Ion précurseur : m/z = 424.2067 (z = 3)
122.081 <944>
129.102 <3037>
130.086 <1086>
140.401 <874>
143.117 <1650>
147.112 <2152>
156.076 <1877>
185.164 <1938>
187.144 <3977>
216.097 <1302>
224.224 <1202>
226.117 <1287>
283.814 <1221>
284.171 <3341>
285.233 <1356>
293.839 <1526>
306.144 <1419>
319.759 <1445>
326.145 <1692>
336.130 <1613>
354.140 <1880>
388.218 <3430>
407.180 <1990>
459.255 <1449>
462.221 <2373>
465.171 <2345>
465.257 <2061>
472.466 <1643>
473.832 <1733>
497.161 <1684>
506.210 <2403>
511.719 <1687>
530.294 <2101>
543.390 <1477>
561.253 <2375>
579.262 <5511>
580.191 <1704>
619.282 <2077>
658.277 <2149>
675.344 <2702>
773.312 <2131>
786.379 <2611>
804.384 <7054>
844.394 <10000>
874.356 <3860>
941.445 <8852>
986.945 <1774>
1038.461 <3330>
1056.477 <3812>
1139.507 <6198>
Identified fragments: y_1-H2O 129.102; y_1-NH3 130.086; y_1 147.112; a_2 187.144; y_2 284.171; TDH-H2O internal 336.130; TDH internal 354.140; y_7-H2O²⁺ 462.221; DHED internal 497.161; y_9²⁺ 579.262; y_5 675.344; y_6-H2O 786.379; y_6 804.384; y_7 941.445; y_8-H2O 1038.461; y_8 1056.477; y_9-H2O 1139.507
Proposed sequence: LTDHEDLYHK 99%
Elemental formula: C56H83N15O19 | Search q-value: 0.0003 | Source protein: Probable malate:quinone oxidoreductase 1 (mqo1, P65421) | Protein positions: 471-480 | Taxon: Staphylococcus aureus | Order not fixed by the main ion series: D6-Y8

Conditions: The origin of the sample is Staphylococcus aureus. Experimental condition: extract: insoluble protein fraction, trypsin digest. Proteolytic enzyme: trypsin. Which instrument? Q Exactive.